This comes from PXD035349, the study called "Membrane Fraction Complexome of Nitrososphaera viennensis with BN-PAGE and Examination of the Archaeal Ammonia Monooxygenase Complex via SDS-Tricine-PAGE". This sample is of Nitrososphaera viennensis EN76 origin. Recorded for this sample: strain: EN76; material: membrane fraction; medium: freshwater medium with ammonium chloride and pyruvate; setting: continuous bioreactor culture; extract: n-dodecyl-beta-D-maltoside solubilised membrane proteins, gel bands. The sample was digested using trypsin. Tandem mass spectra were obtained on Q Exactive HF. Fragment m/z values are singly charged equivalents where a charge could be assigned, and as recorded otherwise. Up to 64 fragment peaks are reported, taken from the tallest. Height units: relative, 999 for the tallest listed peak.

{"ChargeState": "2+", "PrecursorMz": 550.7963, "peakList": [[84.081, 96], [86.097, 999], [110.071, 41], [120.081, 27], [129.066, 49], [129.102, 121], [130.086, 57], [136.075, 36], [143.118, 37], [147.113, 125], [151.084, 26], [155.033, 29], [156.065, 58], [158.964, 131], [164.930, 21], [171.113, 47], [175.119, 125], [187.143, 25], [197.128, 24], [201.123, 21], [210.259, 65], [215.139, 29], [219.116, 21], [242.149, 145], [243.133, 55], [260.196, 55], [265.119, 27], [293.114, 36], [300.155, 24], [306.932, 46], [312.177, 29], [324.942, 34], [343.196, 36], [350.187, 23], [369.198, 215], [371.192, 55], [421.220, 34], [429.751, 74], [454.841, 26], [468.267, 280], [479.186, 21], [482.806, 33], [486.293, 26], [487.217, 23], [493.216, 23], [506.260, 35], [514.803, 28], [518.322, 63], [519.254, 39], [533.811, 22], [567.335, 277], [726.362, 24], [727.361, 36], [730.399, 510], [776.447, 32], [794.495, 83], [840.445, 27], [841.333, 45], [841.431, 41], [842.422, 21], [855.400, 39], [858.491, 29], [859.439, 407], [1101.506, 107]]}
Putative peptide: AGIEYVVGHR
Probability: 0.99
Mods: none; Theoretical neutral mass: 1099.5774 Da; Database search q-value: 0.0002
Labelled peaks:
  175.119 y1+ +R
  312.177 y2+ +H
  369.198 y3+ +G
  468.267 y4+ +V
  567.335 y5+ +V
  730.399 y6+ +Y
  859.439 y7+ +E
  129.066 b2+ +AG
  242.149 b3+ +I
  371.192 b4+ +E
  841.431 y7-H2O+
  842.422 y7-NH3+
  421.220 y7-H2O++
  343.196 a4+
  143.118 int GI-CO
  171.113 int GI
  215.139 int IE-CO
  243.133 int IE
  265.119 int EY-CO
  293.114 int EY
  300.155 int GIE
  86.097 immonium L/I
  110.071 immonium H
  136.075 immonium Y